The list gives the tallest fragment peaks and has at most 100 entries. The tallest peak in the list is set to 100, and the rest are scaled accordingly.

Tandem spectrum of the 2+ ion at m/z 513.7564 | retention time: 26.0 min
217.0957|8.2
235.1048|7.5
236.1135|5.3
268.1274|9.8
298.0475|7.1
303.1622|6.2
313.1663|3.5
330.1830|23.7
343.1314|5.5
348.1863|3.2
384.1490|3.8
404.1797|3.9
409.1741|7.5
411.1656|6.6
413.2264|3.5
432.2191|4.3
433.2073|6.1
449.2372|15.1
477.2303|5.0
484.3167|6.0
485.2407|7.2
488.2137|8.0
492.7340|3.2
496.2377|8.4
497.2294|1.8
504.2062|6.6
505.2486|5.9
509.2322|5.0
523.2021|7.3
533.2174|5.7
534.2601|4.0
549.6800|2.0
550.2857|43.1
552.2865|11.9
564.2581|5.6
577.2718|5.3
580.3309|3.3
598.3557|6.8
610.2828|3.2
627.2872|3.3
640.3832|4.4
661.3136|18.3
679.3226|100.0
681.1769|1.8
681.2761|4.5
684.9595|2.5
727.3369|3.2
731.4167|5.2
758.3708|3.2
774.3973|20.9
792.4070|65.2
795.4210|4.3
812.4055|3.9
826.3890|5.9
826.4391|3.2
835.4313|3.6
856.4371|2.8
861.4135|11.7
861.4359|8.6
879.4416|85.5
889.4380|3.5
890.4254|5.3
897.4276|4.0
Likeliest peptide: FSIETTNSK (prob. 0.99)
Modified residues: none | Precursor error: -4.6 ppm | Bonds covered: 6 of 8 | Protein match: Hydrogenase expression/formation protein HypD (Fjoh_3912, A5FCZ4) | Location: 299-307 | Organism: Flavobacterium johnsoniae | Neutral mass: 1025.498 Da | Residues whose order the peaks leave open: N7-K9
Fragment assignments:
449.2372 → y4
550.2857 → y5 +T
792.4070 → y7 +IE
879.4416 → y8 +S
235.1048 → b2 +FS
348.1863 → b3 +I
477.2303 → b4 +E
679.3226 → b6 +TT
774.3973 → y7-H2O
861.4359 → y8-H2O
217.0957 → b2-H2O
330.1830 → b3-H2O
661.3136 → b6-H2O
505.2486 → precursor-NH3^2+

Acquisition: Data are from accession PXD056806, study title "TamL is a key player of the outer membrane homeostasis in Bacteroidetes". Sample organism: Flavobacterium johnsoniae. Sample conditions: medium: CYE medium. The digestion used trypsin. Acquisition was done on timsTOF Pro.